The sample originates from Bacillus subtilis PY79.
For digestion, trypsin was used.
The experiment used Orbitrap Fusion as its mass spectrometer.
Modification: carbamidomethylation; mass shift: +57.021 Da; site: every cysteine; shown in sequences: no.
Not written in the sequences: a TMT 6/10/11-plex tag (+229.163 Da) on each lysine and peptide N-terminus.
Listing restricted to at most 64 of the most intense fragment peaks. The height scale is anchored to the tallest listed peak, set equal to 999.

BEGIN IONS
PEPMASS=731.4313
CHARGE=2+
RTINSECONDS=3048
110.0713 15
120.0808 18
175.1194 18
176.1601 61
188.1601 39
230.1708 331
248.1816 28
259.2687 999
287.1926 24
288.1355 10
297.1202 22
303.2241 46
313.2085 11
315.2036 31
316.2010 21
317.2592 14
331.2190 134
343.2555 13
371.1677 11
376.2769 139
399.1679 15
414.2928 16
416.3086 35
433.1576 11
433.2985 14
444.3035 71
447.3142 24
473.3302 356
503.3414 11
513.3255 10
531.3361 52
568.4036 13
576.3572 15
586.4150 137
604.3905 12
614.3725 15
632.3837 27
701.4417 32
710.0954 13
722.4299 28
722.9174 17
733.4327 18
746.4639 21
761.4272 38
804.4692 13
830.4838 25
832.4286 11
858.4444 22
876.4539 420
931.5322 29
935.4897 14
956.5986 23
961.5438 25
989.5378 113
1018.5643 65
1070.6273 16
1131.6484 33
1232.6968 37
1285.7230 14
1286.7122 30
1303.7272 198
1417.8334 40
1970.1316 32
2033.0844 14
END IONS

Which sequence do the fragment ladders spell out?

The neutral mass of the precursor (m/z 731.4313, 2+) is 1460.848 Da.

With water plus a proton (19.018) as the starting point, the y ladder from the C-terminus reads:
y1 376.2769: +357.2591 = K(+229.16)
y2 473.3302: +97.0533 = P
y3 586.4150: +113.0848 = L/I
y4 701.4417: +115.0267 = D
y5 830.4838: +129.0421 = E
y6 931.5322: +101.0484 = T
y7 1018.5643: +87.0321 = S
y8 1131.6484: +113.0841 = L/I
Last y -> MH+ (whole peptide): 330.21 = T with the terminal +229.16

Here is the b series, read from the N-terminus and starting from a proton (1.007):
b1 331.2190: +330.2117 = T with the terminal +229.16
b2 444.3035: +113.0845 = L/I
b3 531.3361: +87.0326 = S
b4 632.3837: +101.0476 = T
b5 761.4272: +129.0435 = E
b6 876.4539: +115.0267 = D
b7 989.5378: +113.0839 = L/I
What is left from the last b ion to MH+ less water: 454.31 = tentatively K(+229.16) + P, order unknown

This spectrum was matched to TISTEDLPK, which has a computed mass of 1460.849 Da. The ladders do not distinguish L from I.

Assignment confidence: 0.99
Matched peaks: 876.4539 -> b6 | 473.3302 -> y2 | 230.1708 -> tag ion | 376.2769 -> y1 | 586.4150 -> y3 | 331.2190 -> b1 | 989.5378 -> b7 | 444.3035 -> b2 | 1018.5643 -> y7 | 531.3361 -> b3 | 303.2241 -> a1 | 761.4272 -> b5 | 416.3086 -> a2 | 1131.6484 -> y8 | 701.4417 -> y4 | 931.5322 -> y6 | 722.4299 -> prec-H2O^2 | 632.3837 -> b4 | 830.4838 -> y5 | 961.5438 -> a7 | 858.4444 -> b6-H2O | 733.4327 -> a5 | 722.9174 -> prec-NH3^2 | 614.3725 -> b4-H2O | 568.4036 -> y3-H2O | 604.3905 -> a4 | 433.1576 -> int STED | 503.3414 -> a3 | 513.3255 -> b3-H2O